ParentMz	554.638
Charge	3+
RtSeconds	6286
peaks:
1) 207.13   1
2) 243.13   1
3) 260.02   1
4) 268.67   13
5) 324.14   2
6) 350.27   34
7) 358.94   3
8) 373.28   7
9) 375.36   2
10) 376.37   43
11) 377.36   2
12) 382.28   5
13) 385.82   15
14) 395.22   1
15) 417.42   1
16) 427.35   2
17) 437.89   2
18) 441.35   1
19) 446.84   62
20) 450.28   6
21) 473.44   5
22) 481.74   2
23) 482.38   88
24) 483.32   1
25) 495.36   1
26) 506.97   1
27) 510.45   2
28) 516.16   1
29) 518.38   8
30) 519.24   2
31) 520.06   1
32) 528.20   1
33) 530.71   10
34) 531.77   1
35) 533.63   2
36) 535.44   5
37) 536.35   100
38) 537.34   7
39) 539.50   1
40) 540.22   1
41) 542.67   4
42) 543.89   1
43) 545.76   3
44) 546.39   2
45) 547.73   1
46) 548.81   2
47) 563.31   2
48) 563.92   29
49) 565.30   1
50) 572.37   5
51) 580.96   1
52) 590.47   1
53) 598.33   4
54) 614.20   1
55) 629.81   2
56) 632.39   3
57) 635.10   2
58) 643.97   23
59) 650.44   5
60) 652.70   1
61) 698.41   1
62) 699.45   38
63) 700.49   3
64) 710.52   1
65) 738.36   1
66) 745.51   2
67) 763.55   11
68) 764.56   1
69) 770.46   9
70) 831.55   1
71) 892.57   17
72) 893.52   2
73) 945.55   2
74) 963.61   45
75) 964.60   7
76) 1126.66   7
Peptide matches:
- (tmt)-VYASLEAYC(cam)K(tmt), 0.99
Mods: a TMT 6/10/11-plex tag on the N-terminus, carbamidomethylation on C9 and a TMT 6/10/11-plex tag on K10
Elemental formula: C70[13C]8H122N14[15N]2O21S
Theoretical neutral mass: 1660.8900 Da
Intensity explained: 88%
Backbone bonds with an ion: 7 of 9
From protein: Retinoic acid receptor RXR-alpha (RXRA, P19793)
Residues: 396-405
Order not shown by the fragments: V1-A3
Ion assignments: y_1 376.37, y_2 536.35, y_2++ 268.67, y_3 699.45, y_3++ 350.27, y_4 770.46, y_4++ 385.82, y_5++ 450.28, b_3 563.31, b_4 650.44, b_5 763.55, b_5++ 382.28, b_6 892.57, b_6++ 446.84, b_7 963.61, b_7++ 482.38, b_8 1126.66, b_8++ 563.92, b_9++ 643.97, y_2-H2O 518.38, b_4-H2O 632.39, b_5-H2O 745.51, b_5-H2O++ 373.28, b_7-H2O++ 473.44, b_9-H2O++ 635.10, a_3 535.44, y_1 13C 377.36, y_2-H2O 13C 519.24, y_2 13C 537.34, y_3 13C 700.49, b_5 13C 764.56, b_6 13C 893.52, b_7 13C 964.60

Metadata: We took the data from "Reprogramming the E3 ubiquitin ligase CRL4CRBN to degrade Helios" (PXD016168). Organism: Homo sapiens. The sample: run type: fraction series; strain: Jurkat; material: cells; health: T-cell acute lymphoblastic leukemia cell line; time: 4 hours; tmt channels: vehicle (DMSO) x3, ALV1 1 µM, ALV2 1 µM; fraction: 11. The sample was digested using trypsin. Note that the data were acquired on Orbitrap Fusion Lumos with CID fragmentation. Fragment tolerance: 0.5 m/z.